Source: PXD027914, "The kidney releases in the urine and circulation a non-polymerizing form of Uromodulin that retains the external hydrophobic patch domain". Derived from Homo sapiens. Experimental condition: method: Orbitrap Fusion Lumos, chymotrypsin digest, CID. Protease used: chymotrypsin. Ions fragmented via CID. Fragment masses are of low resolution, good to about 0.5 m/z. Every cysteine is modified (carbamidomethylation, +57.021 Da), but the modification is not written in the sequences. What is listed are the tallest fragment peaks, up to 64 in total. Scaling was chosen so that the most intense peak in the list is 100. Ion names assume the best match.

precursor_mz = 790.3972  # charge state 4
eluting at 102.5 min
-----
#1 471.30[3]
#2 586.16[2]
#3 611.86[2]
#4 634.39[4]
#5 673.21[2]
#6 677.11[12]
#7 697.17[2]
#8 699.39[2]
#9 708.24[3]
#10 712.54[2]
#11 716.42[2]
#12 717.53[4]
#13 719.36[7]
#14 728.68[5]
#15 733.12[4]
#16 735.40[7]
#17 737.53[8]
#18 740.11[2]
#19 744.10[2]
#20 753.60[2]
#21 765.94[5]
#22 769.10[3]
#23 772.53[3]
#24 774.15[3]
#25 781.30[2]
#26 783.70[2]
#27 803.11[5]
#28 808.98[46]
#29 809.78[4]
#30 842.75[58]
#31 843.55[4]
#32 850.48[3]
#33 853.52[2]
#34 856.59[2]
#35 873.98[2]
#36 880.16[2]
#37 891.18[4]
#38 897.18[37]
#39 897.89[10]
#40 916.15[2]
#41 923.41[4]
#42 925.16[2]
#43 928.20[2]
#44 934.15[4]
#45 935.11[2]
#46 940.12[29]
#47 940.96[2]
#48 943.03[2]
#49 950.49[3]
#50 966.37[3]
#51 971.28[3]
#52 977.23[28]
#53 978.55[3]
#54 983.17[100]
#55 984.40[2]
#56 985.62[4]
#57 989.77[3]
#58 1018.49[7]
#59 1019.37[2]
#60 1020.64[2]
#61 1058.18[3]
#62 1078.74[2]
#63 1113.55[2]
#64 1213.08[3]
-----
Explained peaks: 853.52 (y8); 873.98 (y16++); 808.98 (y23+++); 842.75 (y24+++); 897.18 (y25+++); 940.12 (y26+++); 983.17 (y27+++); 471.30 (b4); 634.39 (b5); 977.23 (y27-H2O+++ or y27-NH3+++)
Best candidate: VIEEYTGPDPVLVGRLHSDIDSGDGNIKY
Est. probability: 90%
Chemical formula: C139H216N36O48
Calculated mass: 3157.5568 Da
Matched intensity: 63%
Bond coverage: 7 of 28
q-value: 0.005
Source protein: Cadherin-11 (CDH11, P55287)
Precursor neutral mass: 3157.560 Da
Residues the ladder does not order: V1-I2, G7-V13, G14-D21, S22-Y29